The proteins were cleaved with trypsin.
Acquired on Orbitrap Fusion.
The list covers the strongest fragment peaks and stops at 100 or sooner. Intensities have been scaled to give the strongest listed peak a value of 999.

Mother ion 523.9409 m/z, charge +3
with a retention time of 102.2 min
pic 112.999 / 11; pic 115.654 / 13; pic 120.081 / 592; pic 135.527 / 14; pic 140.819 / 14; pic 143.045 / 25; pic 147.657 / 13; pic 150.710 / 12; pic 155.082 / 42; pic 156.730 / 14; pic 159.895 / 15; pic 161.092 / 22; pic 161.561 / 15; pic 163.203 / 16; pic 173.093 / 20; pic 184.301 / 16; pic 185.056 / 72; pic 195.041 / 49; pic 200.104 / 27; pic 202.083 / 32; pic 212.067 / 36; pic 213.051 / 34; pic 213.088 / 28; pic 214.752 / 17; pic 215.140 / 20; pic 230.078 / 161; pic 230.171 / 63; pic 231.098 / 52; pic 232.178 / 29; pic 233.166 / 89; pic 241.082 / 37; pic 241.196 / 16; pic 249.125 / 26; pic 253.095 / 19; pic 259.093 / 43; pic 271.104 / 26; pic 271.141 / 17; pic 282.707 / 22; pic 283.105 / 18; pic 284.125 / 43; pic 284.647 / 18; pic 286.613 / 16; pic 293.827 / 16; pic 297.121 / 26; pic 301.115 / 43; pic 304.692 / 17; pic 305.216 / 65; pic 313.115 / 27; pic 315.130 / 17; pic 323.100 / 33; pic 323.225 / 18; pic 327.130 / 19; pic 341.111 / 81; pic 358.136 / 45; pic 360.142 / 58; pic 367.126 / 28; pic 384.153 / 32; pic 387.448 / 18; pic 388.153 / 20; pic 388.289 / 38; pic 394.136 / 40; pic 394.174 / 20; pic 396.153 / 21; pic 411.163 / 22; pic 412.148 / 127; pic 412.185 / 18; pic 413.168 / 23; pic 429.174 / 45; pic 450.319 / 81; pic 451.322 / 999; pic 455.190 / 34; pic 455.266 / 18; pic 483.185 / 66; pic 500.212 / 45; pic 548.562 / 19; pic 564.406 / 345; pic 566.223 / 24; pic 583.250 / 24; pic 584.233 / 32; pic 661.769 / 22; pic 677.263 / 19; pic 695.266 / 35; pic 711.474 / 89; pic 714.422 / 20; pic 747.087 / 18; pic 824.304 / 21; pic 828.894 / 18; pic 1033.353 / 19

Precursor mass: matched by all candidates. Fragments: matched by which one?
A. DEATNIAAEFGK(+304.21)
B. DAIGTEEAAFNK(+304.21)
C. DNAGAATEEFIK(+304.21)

Answer: C, DNAGAATEEFIK(+304.21).

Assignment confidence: 0.99
Peak labels:
F immonium 120.081
int AT-H2O 155.082
int AT 173.093
int AGA 200.104
a2 202.083
b2-H2O 212.067
b2-NH3 213.051
int TE-H2O 213.088
b2 230.078
int TE 231.098
int EE-H2O 241.082
int EE 259.093
int AGAA 271.141
y2^2+ 282.707
b3-H2O 283.105
b3 301.115
whole tag 305.216
b4-NH3 341.111
b4 358.136
int TEE 360.142
b5-H2O 411.163
b5-NH3 412.148
b5 429.174
y1 451.322
b6-NH3 483.185
b6 500.212
y2 564.406
b7-H2O 583.250
b7-NH3 584.233
y3 711.474